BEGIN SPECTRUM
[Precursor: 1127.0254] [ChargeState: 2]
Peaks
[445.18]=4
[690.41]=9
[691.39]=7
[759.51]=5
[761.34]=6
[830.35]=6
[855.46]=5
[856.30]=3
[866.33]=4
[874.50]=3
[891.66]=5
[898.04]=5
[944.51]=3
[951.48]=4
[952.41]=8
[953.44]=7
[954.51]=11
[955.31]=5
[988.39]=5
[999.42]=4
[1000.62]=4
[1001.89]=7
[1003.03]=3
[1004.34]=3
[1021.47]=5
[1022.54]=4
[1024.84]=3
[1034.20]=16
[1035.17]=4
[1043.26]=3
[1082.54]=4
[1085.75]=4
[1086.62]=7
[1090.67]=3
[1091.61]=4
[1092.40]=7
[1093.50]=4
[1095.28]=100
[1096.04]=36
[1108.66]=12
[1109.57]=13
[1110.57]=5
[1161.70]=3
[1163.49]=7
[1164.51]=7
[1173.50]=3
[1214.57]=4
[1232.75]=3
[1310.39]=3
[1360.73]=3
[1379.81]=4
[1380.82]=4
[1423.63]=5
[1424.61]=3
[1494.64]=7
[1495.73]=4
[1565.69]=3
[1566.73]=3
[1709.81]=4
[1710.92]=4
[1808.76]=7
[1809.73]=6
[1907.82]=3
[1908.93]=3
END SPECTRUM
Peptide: ADRDESSPYAAM[+15.9949]LAAQDVAQK - 99%
PTMs: oxidation on M12
Formula: C93H149N27O36S
Explained intensity: 30%
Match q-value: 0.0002
Protein: Small ribosomal subunit protein uS11 (RPS14, P46295)
Protein positions: 66-86
Protein's organism: Chlamydomonas reinhardtii
Stretches of unproven order: R3-S7, P8-Y9, Q16-D17, A19-K21
Explained peaks: y4 445.18 | y7 759.51 | b7 761.34 | b18(2+) 954.51 | b9-NH3 1004.34 | b9 1021.47 | b9 iso1 1022.54 | y19(2+) 1034.20 | y10 1090.67 | y20(2+) 1091.61 | b10 1092.40 | b10 iso1 1093.50 | y11 1161.70 | b11 1163.49 | y12-H2O 1214.57 | y12 1232.75 | b12 1310.39 | b13 1423.63 | b13 iso1 1424.61 | b14 1494.64 | b14 iso1 1495.73 | b15 1565.69 | b15 iso1 1566.73 | b17 1808.76 | b17 iso1 1809.73 | b18 1907.82 | b18 iso1 1908.93

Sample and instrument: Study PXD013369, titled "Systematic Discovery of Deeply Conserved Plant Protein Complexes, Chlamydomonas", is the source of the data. In terms of species, the sample is from Chlamydomonas reinhardtii. Experimental condition: run type: fraction series; strain: UTEX 2337 (cell wall-less); material: whole cells; extract: nuclear extract (CelLytic PN kit); method: size exclusion fractionation (BioSep-SEC-s4000), Orbitrap Fusion; fraction: 14. Protein digestion was performed with trypsin. The fragment scans are low resolution (about ±0.5 m/z).